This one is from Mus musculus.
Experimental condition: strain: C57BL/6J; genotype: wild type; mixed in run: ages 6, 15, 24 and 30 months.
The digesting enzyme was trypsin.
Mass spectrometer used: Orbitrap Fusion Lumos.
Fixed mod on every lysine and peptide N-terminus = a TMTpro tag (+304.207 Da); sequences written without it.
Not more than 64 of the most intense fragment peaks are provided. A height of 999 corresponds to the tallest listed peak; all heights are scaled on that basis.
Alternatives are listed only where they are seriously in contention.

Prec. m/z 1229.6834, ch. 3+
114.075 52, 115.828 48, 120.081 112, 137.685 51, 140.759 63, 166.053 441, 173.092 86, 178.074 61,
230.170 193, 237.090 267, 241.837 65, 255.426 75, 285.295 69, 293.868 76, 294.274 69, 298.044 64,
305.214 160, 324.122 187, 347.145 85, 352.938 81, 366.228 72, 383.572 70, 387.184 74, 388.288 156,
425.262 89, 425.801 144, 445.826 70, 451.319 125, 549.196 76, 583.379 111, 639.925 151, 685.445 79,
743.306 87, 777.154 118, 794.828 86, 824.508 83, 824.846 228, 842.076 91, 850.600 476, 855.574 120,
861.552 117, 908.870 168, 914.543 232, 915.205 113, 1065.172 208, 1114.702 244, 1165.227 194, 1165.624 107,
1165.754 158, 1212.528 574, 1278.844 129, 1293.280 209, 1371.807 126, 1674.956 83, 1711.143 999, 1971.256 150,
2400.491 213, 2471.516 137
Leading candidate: LKPAFIKPYGTVTAANSSFLTDGASAM(ox)
Confidence: 99%
Modifications: oxidation on M27; Chemical formula: C149[13C]21H271N33[15N]6O48S; Explained intensity: 58%; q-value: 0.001; From protein: Trifunctional enzyme subunit beta, mitochondrial (Hadhb, Q99JY0); Location: 293-319; Organism: Mus musculus; Termini: one end was not made by the enzyme; Order not shown by the fragments: L1-K2, P3-F5, P8-Y9, G10-T11, S17-A24
Fragment ions: 166.053 -> y1 +M(ox) | 237.090 -> y2 +A | 324.122 -> y3 +S | 850.600 -> b2 +LK | 425.801 -> b2(2+) | 1165.754 -> b5 +PAF | 583.379 -> b5(2+) | 1278.844 -> b6 +I | 639.925 -> b6(2+) | 1711.143 -> b7 +K | 1971.256 -> b9 +PY | 1065.172 -> b11(2+) +GT | 1114.702 -> b12(2+) +V | 1165.227 -> b13(2+) +T | 2400.491 -> b14 +A | 2471.516 -> b15 +A | 1293.280 -> b16(2+) +N | 173.092 -> y2-CH4SO | 549.196 -> y6-H2O | 1371.807 -> b18-NH3(2+) | 387.184 -> internal LTDG | 861.552 -> internal PAFIK | 120.081 -> imm F | 305.214 -> intact tag